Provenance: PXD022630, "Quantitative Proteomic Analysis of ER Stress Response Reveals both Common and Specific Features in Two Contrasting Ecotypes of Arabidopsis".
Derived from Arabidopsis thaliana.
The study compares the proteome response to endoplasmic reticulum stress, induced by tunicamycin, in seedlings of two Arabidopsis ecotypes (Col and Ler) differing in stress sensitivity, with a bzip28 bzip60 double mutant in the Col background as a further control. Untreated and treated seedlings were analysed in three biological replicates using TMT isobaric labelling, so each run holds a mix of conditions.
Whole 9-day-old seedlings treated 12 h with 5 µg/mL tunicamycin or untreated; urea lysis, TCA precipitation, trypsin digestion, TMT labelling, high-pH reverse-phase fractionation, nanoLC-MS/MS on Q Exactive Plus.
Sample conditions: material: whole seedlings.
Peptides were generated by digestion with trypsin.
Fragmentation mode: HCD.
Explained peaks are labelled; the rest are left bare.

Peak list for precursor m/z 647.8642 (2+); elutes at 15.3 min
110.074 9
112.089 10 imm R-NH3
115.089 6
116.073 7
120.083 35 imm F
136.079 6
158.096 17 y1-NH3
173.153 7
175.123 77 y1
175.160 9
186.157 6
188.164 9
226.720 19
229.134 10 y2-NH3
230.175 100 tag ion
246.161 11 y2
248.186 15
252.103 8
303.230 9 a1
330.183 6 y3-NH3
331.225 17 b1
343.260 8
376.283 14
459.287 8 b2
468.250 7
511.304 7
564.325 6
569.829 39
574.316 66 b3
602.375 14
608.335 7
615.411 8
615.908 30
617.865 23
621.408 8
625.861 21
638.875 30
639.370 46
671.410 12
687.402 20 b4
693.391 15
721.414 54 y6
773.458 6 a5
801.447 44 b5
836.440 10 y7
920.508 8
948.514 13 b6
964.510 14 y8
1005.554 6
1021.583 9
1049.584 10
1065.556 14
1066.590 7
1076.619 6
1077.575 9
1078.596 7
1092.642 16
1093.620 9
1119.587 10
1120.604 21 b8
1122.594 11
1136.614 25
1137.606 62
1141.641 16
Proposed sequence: [+229.1629]-TQDLNFTAR, 90%
Mods: a TMT 6/10/11-plex tag on the N-terminus
Formula: C53[13C]4H92N15[15N]O18
Precursor mass error: +19.9 ppm
Intensity explained: 47%
Backbone bonds with an ion: 8 of 8
Observed mass: 1293.714 Da